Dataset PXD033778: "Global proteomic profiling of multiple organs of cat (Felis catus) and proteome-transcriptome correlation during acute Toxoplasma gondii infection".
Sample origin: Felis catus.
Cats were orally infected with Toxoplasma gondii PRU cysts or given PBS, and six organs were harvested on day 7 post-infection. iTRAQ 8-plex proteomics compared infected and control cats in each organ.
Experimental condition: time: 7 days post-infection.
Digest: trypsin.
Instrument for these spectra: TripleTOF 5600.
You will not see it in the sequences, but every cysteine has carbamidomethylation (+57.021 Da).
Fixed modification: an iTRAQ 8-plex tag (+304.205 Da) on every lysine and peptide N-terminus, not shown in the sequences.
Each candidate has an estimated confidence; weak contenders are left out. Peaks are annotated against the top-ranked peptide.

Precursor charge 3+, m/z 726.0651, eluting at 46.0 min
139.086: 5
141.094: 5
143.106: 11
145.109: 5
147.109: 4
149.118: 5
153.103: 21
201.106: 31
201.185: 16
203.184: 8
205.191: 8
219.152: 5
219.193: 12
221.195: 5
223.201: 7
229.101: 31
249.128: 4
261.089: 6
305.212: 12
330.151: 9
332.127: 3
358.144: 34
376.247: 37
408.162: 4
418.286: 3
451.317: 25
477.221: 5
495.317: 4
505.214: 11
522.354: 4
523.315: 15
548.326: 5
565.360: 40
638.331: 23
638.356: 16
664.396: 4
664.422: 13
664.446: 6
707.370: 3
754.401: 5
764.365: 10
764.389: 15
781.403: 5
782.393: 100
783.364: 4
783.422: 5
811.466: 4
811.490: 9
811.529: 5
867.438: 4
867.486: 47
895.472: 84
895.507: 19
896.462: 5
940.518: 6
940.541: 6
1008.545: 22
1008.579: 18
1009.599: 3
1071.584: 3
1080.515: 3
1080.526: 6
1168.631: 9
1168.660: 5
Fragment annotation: 782.393 = b5; 895.472 = b6; 867.486 = a6; 565.360 = y2; 376.247 = b1; 358.144 = internal-PME; 229.101 = internal-PM; 201.106 = internal-PM-CO; 451.317 = y1; 1008.579 = b7; 638.356 = b3; 523.315 = b2; 764.389 = b5-H2O; 664.422 = y3; 305.212 = tag ion; 1168.631 = y7; 811.490 = y4; 261.089 = internal-ME; 940.541 = y5; 548.326 = y2-NH3; 754.401 = a5; 495.317 = a2; 707.370 = b4-H2O; 1071.584 = y6
What it could be:
* AFDSGIIPMEFVNK, probability 0.99
Modifications: only the fixed ones; Elemental formula: C86[13C]14H158N22[15N]2O27S; Calculated monoisotopic mass: 2175.1859 Da; Mass error: -5.7 ppm; Cleavages seen: 12 of 13; Taxon: Felis catus; Neutral mass: 2175.173 Da